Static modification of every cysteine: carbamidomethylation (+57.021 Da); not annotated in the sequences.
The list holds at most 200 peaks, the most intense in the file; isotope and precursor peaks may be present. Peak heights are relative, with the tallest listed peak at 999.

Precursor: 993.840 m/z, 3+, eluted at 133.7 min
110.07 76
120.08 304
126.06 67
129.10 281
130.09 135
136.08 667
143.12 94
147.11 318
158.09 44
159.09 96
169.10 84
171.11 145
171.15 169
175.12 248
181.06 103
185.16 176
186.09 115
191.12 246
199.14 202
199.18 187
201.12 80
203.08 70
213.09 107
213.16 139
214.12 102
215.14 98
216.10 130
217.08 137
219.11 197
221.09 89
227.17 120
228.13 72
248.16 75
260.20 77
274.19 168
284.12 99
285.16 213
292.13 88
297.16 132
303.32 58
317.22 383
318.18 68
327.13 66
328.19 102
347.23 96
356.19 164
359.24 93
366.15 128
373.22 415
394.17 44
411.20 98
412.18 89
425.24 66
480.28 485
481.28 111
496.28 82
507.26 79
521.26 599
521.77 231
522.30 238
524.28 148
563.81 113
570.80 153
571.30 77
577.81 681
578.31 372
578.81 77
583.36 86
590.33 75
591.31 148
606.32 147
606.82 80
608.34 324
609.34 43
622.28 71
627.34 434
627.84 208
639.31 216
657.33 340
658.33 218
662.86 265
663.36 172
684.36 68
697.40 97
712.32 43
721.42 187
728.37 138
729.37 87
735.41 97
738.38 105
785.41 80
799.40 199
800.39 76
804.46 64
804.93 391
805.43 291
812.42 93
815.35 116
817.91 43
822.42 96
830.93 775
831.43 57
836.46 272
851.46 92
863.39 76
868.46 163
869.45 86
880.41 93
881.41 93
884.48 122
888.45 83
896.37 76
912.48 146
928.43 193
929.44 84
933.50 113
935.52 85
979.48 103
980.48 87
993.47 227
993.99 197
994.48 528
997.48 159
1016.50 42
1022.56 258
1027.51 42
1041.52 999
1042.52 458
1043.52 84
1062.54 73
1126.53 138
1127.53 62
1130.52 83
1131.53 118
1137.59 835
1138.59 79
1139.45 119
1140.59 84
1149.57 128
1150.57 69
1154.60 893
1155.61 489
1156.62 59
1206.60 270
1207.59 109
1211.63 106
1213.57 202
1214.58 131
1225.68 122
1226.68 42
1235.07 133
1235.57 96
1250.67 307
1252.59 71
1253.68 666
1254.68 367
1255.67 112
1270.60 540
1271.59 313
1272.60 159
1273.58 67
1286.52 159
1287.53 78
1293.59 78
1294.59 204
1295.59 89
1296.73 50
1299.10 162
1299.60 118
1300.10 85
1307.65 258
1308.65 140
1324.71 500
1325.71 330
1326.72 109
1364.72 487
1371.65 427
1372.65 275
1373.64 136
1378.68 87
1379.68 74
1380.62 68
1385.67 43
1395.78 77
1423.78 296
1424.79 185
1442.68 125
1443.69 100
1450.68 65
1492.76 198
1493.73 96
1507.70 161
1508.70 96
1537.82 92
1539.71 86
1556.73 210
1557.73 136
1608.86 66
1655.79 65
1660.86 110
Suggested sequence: IIADRDDIELVAVNATGSEEM(ox)IQYGLK, 0.99
Formula: C128H211N33O46S
Peak assignments:
147.11,y(1) +K
260.20,y(2) +L
317.22,y(3) +G
480.28,y(4) +Y
608.34,y(5) +Q
721.42,y(6) +I
868.46,y(7) +M(ox)
1213.57,y(10) +SEE
1270.60,y(11) +G
1371.65,y(12) +T
1442.68,y(13) +A
1556.73,y(14) +N
1655.79,y(15) +V
227.17,b(2) +II
684.36,b(6)
799.40,b(7) +D
912.48,b(8) +I
1041.52,b(9) +E
521.26,b(9)++
1154.60,b(10) +L
577.81,b(10)++
1253.68,b(11) +V
627.34,b(11)++
1324.71,b(12) +A
662.86,b(12)++
1423.78,b(13) +V
1537.82,b(14) +N
1608.86,b(15) +A
804.93,b(15)++
129.10,y(1)-H2O
130.09,y(1)-NH3
591.31,y(5)-NH3
804.46,y(7)-CH4SO
933.50,y(8)-CH4SO
979.48,y(8)-H2O
1062.54,y(9)-CH4SO
1149.57,y(10)-CH4SO
1206.60,y(11)-CH4SO
1252.59,y(11)-H2O
1307.65,y(12)-CH4SO
1378.68,y(13)-CH4SO
1539.71,y(14)-NH3
199.18,a(2)
884.48,a(8)
1225.68,a(11)
1395.78,a(13)
143.12,internal VA-CO
158.09,internal NA-CO
171.11,internal VA
185.16,internal LV-CO
186.09,internal NA
213.16,internal LV
214.12,internal VN
217.08,internal SE
221.09,internal YG
285.16,internal AVN
292.13,internal QY
356.19,internal AVNA
136.08,Y immonium
481.28,y(4) M+1
521.77,b(9)++ M+1
578.31,b(10)++ M+1
578.81,b(10)++ M+2
609.34,y(5) M+1
627.84,b(11)++ M+1
663.36,b(12)++ M+1
800.39,b(7) M+1
805.43,b(15)++ M+1
980.48,y(8)-H2O M+1
1042.52,b(9) M+1
1043.52,b(9) M+2
1150.57,y(10)-CH4SO M+1
1155.61,b(10) M+1
1156.62,b(10) M+2
1207.59,y(11)-CH4SO M+1
1214.58,y(10) M+1
1226.68,a(11) M+1
1254.68,b(11) M+1
1255.67,b(11) M+2
1271.59,y(11) M+1
1272.60,y(11) M+2
1308.65,y(12)-CH4SO M+1
1325.71,b(12) M+1
1326.72,b(12) M+2
1372.65,y(12) M+1
1373.64,y(12) M+2
1379.68,y(13)-CH4SO M+1
1424.79,b(13) M+1
1443.69,y(13) M+1
1557.73,y(14) M+1

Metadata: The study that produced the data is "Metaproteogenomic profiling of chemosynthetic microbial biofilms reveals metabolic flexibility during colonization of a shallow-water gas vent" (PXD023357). Sample conditions: organism: microbial mat metagenome (Epsilon- and Gammaproteobacteria); material: filamentous microbial biofilm; setting: shallow-water marine gas vent, about 3 m depth; extract: total protein, Laemmli buffer and urea, in-gel trypsin digest; method: label-free nanoLC-MS/MS, C18, Q Exactive HF, data-dependent acquisition. The peptides come from proteins digested with trypsin.